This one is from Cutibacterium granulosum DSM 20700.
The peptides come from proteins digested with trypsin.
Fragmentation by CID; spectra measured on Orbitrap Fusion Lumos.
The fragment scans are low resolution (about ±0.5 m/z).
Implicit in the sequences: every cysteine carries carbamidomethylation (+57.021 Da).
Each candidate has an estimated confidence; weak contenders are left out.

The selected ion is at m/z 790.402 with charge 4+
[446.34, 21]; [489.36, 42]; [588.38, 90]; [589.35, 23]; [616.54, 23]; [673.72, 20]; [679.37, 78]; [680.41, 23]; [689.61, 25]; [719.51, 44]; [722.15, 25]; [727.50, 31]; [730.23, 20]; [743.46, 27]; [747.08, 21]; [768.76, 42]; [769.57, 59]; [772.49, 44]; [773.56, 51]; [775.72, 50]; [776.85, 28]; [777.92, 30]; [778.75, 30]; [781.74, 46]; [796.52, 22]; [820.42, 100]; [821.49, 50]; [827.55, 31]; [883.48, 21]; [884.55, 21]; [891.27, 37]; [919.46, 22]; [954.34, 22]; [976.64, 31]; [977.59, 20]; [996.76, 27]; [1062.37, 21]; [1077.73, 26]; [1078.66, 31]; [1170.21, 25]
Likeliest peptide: GIKENHPDVQIN[Deamidated]LHCHSTTGVTMVTLQK
Estimated probability: 0.50
Alternatives: GIKENHPDVQ[Deamidated]INLHCHSTTGVTMVTLQK - 0.30; GIKEN[Deamidated]HPDVQINLHCHSTTGVTMVTLQK - 0.05; GIKENHPDVQINLHCHSTTGVTMVTLQK selected as M+1 - 0.05
Protein: Oxaloacetate decarboxylase (H641_04583, U1FCV3)
Position in protein: 193-220
Taxon: Cutibacterium granulosum
Measured neutral mass: 3157.579 Da
Marked peaks (best match): y7 (820.42); y5 (588.38); b6 (679.37); y7 isotope (821.49); y14++ (781.74); y6 (719.51); y4 (489.36); y9 (976.64); y22+++ (827.55); y10 (1077.73); b21++ (1170.21); b6 isotope (680.41); y5 isotope (589.35); b11++ (616.54); y8 (919.46); y25+++ (954.34); b8++ (446.34); y9 isotope (977.59)